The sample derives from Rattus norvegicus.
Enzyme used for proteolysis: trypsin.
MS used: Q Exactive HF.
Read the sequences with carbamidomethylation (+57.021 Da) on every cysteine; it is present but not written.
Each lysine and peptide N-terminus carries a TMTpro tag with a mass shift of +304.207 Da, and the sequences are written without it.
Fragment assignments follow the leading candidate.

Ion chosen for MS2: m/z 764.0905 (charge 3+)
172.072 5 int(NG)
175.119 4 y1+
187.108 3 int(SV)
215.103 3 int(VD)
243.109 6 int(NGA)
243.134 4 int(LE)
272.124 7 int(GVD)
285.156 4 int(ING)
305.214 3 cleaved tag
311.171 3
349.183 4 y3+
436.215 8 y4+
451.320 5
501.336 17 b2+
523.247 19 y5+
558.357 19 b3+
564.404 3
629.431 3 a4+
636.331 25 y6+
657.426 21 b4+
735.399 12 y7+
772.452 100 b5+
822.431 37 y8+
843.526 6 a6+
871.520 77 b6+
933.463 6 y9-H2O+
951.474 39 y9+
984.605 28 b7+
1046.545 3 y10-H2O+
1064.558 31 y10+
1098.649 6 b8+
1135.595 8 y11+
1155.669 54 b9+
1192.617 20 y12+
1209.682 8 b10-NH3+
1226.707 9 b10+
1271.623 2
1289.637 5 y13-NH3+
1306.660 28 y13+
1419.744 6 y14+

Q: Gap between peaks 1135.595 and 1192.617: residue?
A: Gap of 57.022 observed, consistent with residue mass 57.021 for glycine (G).

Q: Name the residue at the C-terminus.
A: Arginine, written R.

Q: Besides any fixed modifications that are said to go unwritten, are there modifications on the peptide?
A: The answer is no.

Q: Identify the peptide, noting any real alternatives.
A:
1. PVGVDVINGALESVLSSSSR - very strong